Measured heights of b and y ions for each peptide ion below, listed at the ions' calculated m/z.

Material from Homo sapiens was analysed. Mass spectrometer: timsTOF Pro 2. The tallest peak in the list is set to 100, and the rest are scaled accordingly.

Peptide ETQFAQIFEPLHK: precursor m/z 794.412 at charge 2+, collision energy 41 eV
284.172 40 y2
359.156 72 b3
494.309 99 y4
506.225 46 b4
577.262 33 b5
623.351 78 y5
705.320 25 b6
770.420 65 y6
818.404 33 b7
883.504 100 y7
965.473 5 b8
1011.562 12 y8
1082.599 36 y9
1191.568 36 b10
1229.668 26 y10

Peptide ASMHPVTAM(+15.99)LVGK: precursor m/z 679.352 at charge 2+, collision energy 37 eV
427.176 100 b4
563.322 45 y5
623.297 56 b6
634.359 56 y6
735.407 55 y7
795.382 78 b8
834.475 46 y8
931.528 77 y9
942.417 71 b9
1055.501 54 b10
1068.587 62 y10
1154.570 57 b11

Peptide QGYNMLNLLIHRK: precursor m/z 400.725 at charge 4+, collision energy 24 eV
440.273 91 y3
447.288 100 y7 2+
553.357 66 y4
666.441 49 y5
779.525 61 y6

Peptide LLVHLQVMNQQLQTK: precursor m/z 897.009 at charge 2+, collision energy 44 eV
463.303 39 b4
576.387 77 b5
617.362 100 y5
803.514 68 b7
859.463 36 y7
934.554 66 b8
1330.715 41 y11

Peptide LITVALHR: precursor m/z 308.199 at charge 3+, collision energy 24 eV
298.187 28 y5 2+
312.178 23 y2
425.262 33 y3
427.292 25 b4
496.299 100 y4
595.367 56 y5
696.415 89 y6
748.472 3 b7

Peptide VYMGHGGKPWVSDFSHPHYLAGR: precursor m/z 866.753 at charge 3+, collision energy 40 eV
416.262 42 y4
579.325 46 y5
588.260 27 b5
707.832 73 b13 2+
743.365 48 y13 2+
813.437 27 y7
830.398 31 b8
836.405 60 y14 2+
893.412 57 b16 2+
977.490 52 y17 2+
1006.000 100 y18 2+
1037.528 25 y9
1184.596 32 y10
1648.758 33 b15

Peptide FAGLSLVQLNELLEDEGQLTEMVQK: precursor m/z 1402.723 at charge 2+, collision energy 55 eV
374.240 69 y3
505.280 77 y4
589.334 100 b6
634.323 71 y5
688.403 76 b7
735.371 70 y6
816.461 47 b8
848.455 53 y7
929.545 68 b9
1033.535 39 y9
1043.588 45 b10
1172.631 34 b11
1406.647 38 y12
1527.842 52 b14